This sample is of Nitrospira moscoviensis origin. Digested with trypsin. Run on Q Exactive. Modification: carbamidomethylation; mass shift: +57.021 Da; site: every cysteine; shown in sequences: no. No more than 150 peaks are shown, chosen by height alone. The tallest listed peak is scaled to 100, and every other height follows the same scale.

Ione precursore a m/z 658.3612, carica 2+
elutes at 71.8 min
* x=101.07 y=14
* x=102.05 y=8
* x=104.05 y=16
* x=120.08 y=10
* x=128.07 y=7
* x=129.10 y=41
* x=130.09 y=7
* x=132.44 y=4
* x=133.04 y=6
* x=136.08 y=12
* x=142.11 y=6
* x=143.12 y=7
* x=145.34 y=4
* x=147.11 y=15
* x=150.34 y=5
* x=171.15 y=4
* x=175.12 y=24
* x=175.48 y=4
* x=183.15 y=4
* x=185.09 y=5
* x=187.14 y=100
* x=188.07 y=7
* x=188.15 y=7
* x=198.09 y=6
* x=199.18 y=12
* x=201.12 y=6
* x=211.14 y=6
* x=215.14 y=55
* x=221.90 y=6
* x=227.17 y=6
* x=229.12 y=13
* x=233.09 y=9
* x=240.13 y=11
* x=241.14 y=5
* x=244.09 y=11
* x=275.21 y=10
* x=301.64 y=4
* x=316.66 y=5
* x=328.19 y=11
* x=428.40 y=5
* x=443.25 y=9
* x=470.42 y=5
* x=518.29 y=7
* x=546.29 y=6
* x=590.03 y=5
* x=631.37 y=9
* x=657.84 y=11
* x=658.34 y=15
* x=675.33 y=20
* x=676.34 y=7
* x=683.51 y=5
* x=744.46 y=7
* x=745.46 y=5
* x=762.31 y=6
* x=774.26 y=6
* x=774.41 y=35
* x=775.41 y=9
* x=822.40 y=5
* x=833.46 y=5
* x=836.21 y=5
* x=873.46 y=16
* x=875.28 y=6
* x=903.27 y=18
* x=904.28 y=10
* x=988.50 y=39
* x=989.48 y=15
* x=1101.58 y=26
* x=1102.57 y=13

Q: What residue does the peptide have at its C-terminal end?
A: Arginine, R.

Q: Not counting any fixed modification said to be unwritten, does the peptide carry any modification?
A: No, none.

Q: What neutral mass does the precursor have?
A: M = (m/z − 1.00728) × 2 = 1314.708 Da.

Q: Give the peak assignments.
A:
ion	m/z
a2	187.14
b2	215.14
y9	988.50
y7	774.41
y10	1101.58
y1	175.12
y6	675.33
y8	873.46
immonium Q	101.07
int ID	229.12
int II-28	199.18
int IDV	328.19
b4	443.25
y7 iso1	775.41
immonium E	102.05
y6 iso1	676.34
a2 iso1	188.15
int ID-28	201.12
int II	227.17
y5	546.29

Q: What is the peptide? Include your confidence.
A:
1) TIIDVVEQTAAR - 99%

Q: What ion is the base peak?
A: The peak at m/z 187.14 is the ion a2, which here means the first 2 residues (TI), charge 1+, minus CO.

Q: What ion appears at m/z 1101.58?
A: m/z 1101.58 is assigned as y10, that is, the last 10 residues (IDVVEQTAAR), charge 1+.

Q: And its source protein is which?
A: Imidazole glycerol phosphate synthase subunit HisF (hisF, A0A0K2G8I8), residues 61 to 72.